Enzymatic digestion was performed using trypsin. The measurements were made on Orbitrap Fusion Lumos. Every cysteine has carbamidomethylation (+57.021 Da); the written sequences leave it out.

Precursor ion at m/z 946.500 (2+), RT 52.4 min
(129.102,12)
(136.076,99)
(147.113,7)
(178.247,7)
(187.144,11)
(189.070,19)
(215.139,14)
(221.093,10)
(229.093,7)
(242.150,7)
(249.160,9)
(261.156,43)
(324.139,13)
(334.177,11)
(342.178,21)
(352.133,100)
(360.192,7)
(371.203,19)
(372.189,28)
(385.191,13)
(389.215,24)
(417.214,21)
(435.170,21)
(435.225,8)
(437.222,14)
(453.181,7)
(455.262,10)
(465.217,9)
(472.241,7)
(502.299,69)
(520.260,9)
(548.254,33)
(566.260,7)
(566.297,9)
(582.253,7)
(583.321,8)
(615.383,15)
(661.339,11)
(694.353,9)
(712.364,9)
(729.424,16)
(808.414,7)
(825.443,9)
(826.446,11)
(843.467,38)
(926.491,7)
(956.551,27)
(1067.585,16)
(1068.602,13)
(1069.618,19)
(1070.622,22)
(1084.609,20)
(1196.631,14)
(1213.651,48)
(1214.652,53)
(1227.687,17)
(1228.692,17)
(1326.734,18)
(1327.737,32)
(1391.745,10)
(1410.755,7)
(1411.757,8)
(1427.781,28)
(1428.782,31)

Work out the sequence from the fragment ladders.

Neutral precursor mass: 1890.985 Da, from m/z 946.500 at charge 2+.

From the C-terminus, the y series, with water plus one proton (19.018) as its origin:
y1 147.113: +128.095 = K
y2 261.156: +114.043 = N
y3 389.215: +128.059 = Q
y4 502.299: +113.084 = L/I
y5 615.383: +113.084 = L/I
y6 729.424: +114.041 = N
y7 843.467: +114.043 = N
y8 956.551: +113.084 = L/I
y9 1084.609: +128.058 = Q
y10 1213.651: +129.042 = E
y11 1326.734: +113.083 = L/I
y12 1427.781: +101.047 = T
Spacing between the final y ion and MH+: 464.21 = an unresolved gap

b ladder from the N-terminus, baseline proton = 1.007:
b2 189.070: +188.063 = a gap, perhaps G + M, or S + T
b3 352.133: +163.063 = Y
b4 465.217: +113.084 = L/I
b5 566.260: +101.043 = T

Partial sequence: (188.063 Da)YLTLEQLNNLLQNK. Any L could be I.

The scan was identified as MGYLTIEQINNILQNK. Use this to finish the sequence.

188.063 = MG (calculated 188.062)
The whole peptide comes to 1890.987 Da, against 1890.985 measured.

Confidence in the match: firm
Interpreted peaks: 129.102 [y1-H2O]; 136.076 [Imm-Y]; 147.113 [y1]; 187.144 [int. LT-CO]; 189.070 [b2]; 215.139 [int. LT]; 221.093 [int. GY]; 229.093 [int. NN]; 242.150 [int. QI]; 261.156 [y2]; 324.139 [a3]; 334.177 [int. GYL]; 342.178 [int. INN]; 352.133 [b3]; 371.203 [y3-H2O]; 372.189 [y3-NH3]; 389.215 [y3]; 435.225 [int. GYLT]; 437.222 [a4]; 455.262 [int. INNI]; 465.217 [b4]; 472.241 [int. TIEQ]; 502.299 [y4]; 548.254 [b5-H2O]; 566.260 [b5]; 615.383 [y5]; 661.339 [b6-H2O]; 729.424 [y6]; 826.446 [y7-NH3]; 843.467 [y7]; 956.551 [y8]; 1067.585 [y9-NH3]; 1084.609 [y9]; 1196.631 [y10-NH3]; 1213.651 [y10]; 1214.652 [y10 isotope]; 1326.734 [y11]; 1410.755 [y12-NH3]; 1411.757 [y12-NH3 isotope]; 1427.781 [y12]; 1428.782 [y12 isotope]